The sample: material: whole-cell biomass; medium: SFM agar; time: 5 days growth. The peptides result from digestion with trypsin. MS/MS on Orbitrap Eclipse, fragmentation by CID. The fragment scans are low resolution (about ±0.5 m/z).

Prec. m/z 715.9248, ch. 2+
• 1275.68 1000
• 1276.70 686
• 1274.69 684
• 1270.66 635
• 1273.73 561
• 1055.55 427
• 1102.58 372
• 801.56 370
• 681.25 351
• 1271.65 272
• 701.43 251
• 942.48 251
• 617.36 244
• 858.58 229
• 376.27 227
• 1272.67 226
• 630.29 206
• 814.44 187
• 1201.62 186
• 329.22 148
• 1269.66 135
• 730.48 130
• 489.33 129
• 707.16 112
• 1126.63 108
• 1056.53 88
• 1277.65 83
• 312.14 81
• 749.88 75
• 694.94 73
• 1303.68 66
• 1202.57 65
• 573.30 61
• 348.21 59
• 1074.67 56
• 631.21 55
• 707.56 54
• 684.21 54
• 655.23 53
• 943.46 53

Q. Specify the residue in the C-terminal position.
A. Arginine, symbol R.

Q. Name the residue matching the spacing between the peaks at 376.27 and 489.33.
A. The gap amounts to 113.06; the matching residue is leucine or isoleucine (L/I) at residue mass 113.08.

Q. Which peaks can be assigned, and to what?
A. {"y3-NH3": 312.14, "y3": 329.22, "a1": 348.21, "b1": 376.27, "b2": 489.33, "y5": 573.30, "b3": 617.36, "y6": 630.29, "y6 13C": 631.21, "y7-NH3": 684.21, "y7": 701.43, "precursor-H2O^2+": 707.16, "b4": 730.48, "b5": 801.56, "y8": 814.44, "b6": 858.58, "y9": 942.48, "y9 13C": 943.46, "y10": 1055.55, "y10 13C": 1056.53, "a8": 1074.67, "b8": 1102.58}

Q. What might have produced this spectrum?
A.
  (tmtpro)-ALQLAGPFPGR (0.99)

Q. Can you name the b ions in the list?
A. b1, b2, b3, b4, b5, b6 and b8.